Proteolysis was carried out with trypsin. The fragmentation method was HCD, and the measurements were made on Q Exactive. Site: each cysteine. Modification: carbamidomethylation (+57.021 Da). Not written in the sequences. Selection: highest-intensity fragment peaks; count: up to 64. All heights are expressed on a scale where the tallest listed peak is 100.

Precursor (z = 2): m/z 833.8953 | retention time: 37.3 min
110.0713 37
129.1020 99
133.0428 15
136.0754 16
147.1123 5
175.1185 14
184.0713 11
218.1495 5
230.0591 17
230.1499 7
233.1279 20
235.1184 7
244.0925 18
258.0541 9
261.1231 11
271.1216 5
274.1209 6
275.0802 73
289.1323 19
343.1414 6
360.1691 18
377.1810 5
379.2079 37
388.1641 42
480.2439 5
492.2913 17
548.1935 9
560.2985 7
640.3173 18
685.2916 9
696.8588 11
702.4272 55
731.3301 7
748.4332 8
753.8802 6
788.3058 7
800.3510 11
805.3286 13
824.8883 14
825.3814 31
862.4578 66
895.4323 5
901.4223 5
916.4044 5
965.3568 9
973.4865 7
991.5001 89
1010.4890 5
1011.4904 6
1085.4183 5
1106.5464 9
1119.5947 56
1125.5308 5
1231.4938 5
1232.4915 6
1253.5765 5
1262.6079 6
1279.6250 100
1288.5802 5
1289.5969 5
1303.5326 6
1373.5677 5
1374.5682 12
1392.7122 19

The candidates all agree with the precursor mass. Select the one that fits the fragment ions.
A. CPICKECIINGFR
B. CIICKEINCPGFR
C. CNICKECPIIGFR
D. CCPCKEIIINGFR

Candidate C. b and y ions matched to peaks: 4 for A, 5 for B, 19 for C and 4 for D.

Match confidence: 99%
Matched peaks: a1 (133.0428), y1 (175.1185), b2-17 (258.0541), internal IC (274.1209), b2 (275.0802), internal CK (289.1323), a3 (360.1691), y3 (379.2079), b3 (388.1641), y4 (492.2913), b4 (548.1935), y9^2+ (560.2985), y10^2+ (640.3173), y11^2+ (696.8588), y6 (702.4272), y12^2+ (753.8802), b6-17 (788.3058), b6 (805.3286), precursor-18^2+ (824.8883), precursor-17^2+ (825.3814), y7 (862.4578), b7 (965.3568), y8-18 (973.4865), y8 (991.5001), y9 (1119.5947), y10-17 (1262.6079), y10 (1279.6250), b10 (1288.5802), y11 (1392.7122)